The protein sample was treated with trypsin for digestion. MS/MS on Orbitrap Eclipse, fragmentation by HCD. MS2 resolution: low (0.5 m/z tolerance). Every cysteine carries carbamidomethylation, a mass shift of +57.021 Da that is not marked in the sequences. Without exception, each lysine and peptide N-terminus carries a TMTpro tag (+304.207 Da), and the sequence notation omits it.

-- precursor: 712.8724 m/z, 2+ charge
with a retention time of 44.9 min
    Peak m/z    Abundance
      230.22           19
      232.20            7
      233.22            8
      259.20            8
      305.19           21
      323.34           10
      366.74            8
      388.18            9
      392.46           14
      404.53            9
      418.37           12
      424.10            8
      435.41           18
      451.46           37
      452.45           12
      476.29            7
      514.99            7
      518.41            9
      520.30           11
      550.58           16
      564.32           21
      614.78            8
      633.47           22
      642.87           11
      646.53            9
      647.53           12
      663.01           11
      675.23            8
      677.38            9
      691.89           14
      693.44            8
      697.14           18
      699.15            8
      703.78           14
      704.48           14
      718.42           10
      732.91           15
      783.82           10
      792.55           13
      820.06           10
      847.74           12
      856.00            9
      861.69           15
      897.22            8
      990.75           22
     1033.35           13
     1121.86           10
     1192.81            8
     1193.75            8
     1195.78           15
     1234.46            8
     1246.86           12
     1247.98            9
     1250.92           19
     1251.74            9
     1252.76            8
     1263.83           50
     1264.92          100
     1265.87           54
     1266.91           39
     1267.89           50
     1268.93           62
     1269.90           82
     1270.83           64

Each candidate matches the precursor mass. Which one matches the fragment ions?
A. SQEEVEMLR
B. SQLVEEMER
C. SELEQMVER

B: SQLVEEMER.

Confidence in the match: 99%
Peak annotations: y3 435.41, y4 564.32, y5 693.44, y6 792.55, b1 392.46, b2 520.30, b3 633.47, b5 861.69, b6 990.75, b7 1121.86, b8 1250.92, y3-NH3 418.37, b8 isotope 1251.74